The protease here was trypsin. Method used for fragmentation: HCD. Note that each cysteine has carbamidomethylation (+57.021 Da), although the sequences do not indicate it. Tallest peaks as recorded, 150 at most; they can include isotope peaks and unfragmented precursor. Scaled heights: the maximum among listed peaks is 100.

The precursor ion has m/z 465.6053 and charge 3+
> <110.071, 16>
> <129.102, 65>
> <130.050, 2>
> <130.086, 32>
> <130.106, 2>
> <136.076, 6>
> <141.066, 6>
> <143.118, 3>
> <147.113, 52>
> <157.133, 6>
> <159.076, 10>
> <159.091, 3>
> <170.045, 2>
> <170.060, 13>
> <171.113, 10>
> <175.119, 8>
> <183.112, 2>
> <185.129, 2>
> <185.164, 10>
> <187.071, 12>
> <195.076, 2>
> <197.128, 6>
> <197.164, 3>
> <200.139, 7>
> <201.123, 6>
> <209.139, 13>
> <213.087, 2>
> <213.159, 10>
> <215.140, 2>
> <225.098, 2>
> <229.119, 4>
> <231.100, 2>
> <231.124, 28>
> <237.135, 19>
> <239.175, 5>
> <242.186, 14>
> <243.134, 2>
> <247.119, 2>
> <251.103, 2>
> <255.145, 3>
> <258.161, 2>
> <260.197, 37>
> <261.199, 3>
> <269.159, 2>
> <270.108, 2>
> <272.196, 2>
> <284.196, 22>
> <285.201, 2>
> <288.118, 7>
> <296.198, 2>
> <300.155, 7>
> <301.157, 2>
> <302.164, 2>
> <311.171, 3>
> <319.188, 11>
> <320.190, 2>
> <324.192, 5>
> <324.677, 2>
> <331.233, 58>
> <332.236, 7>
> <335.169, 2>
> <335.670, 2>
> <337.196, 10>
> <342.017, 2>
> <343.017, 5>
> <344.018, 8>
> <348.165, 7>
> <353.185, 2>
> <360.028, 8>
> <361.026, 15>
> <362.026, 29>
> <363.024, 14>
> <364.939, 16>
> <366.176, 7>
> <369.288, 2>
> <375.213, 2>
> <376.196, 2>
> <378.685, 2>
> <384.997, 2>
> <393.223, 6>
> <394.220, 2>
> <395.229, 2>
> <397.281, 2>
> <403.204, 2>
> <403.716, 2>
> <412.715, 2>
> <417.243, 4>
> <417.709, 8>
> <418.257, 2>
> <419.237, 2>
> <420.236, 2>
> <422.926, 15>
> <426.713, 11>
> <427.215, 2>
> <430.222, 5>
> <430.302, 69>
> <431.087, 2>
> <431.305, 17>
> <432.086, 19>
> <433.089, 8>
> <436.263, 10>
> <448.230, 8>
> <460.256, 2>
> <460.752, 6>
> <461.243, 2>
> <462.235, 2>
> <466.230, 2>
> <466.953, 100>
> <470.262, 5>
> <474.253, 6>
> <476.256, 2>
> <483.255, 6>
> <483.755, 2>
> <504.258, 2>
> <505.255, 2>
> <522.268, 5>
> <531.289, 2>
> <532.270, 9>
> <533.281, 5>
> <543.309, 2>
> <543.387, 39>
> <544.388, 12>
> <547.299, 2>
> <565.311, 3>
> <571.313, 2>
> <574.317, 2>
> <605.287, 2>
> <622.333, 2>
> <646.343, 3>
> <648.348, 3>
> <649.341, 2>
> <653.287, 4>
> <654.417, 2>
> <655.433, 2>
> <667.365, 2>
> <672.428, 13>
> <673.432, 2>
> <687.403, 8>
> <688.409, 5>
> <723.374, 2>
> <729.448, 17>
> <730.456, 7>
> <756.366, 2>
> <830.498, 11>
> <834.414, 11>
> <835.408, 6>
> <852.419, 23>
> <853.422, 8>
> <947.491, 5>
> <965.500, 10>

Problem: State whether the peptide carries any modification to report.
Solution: None to report.

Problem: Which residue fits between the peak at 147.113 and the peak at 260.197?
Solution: The gap amounts to 113.084; the matching residue is leucine or isoleucine (L/I) at residue mass 113.084.

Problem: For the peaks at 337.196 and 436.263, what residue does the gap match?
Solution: The gap amounts to 99.067; the matching residue is valine (V) at residue mass 99.068.

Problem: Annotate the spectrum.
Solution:
147.11: y1 +K
260.20: y2 +L
331.23: y3 +A
430.30: y4 +V
543.39: y5 +I
272.20: y5²⁺
672.43: y6 +E
729.45: y7 +G
830.50: y8 +T
200.14: b2 +AK
337.20: b3 +H
436.26: b4 +V
565.31: b5 +E
723.37: b7 +TG
852.42: b8 +E
426.71: b8²⁺
965.50: b9 +I
483.26: b9²⁺
129.10: y1-H2O
130.09: y1-NH3
242.19: y2-H2O
654.42: y6-H2O
183.11: b2-NH3
319.19: b3-H2O
418.26: b4-H2O
419.24: b4-NH3
547.30: b5-H2O
648.35: b6-H2O
324.68: b6-H2O²⁺
353.19: b7-H2O²⁺
834.41: b8-H2O
417.71: b8-H2O²⁺
947.49: b9-H2O
474.25: b9-H2O²⁺
141.07: int(TG-H2O)
143.12: int(VA-CO)
157.13: int(AL-CO)
159.08: int(TG)
171.11: int(VA)
185.13: int(AL)
185.16: int(IV-CO)
187.07: int(GE)
201.12: int(VE-CO)
209.14: int(HV-CO)
213.16: int(IV)
215.14: int(EI-CO)
229.12: int(VE)
237.14: int(HV)
243.13: int(EI)
270.11: int(ETG-H2O)
284.20: int(IVA)
288.12: int(ETG)
300.16: int(GEI)
348.17: int(HVE-H2O)
366.18: int(HVE)
397.28: int(IVAL)
110.07: imm(H)
130.11: y1-H2O iso1
261.20: y2 iso1
285.20: int(IVA) iso1
301.16: int(GEI) iso1
320.19: b3-H2O iso1
332.24: y3 iso1
427.22: b8²⁺ iso1
431.31: y4 iso1
483.76: b9²⁺ iso1
544.39: y5 iso1
673.43: y6 iso1
730.46: y7 iso1
853.42: b8 iso1

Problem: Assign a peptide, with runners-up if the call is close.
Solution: {"AKHVETGEIVALK": "confident"}

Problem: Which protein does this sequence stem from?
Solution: Cyclin-dependent kinase 20 (CDK20, Q8IZL9), residues 21 to 33.